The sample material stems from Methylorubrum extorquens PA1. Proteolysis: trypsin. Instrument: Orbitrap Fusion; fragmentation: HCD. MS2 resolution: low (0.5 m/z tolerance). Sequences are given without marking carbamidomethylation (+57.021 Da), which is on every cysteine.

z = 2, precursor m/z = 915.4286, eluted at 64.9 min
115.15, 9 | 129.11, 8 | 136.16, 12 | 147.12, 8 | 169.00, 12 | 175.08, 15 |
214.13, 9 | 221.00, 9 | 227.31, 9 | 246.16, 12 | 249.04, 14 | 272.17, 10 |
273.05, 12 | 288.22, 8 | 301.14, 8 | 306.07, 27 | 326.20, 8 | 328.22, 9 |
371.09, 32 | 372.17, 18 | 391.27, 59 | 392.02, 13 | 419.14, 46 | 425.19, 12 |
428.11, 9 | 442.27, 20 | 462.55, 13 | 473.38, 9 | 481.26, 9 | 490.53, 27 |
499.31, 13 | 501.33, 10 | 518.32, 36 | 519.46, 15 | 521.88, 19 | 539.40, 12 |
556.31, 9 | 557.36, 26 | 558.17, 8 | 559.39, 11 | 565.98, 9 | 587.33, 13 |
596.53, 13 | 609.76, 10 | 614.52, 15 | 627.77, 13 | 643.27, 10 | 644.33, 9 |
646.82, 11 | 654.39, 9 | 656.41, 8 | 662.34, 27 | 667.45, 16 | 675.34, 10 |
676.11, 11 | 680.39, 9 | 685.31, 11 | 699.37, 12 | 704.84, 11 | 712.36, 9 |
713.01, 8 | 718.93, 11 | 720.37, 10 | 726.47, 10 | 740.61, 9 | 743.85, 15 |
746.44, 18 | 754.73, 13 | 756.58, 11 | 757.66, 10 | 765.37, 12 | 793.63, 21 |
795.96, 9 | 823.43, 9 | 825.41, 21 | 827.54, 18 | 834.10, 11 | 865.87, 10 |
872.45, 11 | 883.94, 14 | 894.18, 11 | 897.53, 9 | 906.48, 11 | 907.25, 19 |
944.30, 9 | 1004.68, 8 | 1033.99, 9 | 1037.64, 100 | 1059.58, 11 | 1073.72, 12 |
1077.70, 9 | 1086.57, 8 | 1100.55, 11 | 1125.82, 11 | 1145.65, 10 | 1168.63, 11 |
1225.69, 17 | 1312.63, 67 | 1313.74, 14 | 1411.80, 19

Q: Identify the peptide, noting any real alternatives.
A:
  [Gln->pyro-Glu]-QHGLVSGMPDYSESIAR [secure, 99%]

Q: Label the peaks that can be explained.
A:
mz,ion
1037.64,y(9)
1312.63,y(12)
391.27,a(4)
419.14,b(4)
518.32,b(5)
662.34,y(6) or b(7)
306.07,b(3)
557.36,y(5)-H2O
825.41,y(7)
1411.80,y(13)
1225.69,y(11)
175.08,y(1)
249.04,b(2)
1313.74,y(12)+i
587.33,b(6)-H2O
136.16,immonium Y
246.16,y(2)
1168.63,y(10) or b(11)
872.45,b(9)-H2O
906.48,p-H2O²⁺
501.33,b(5)-NH3
221.00,a(2)
558.17,y(5)-H2O+i
288.22,b(3)-H2O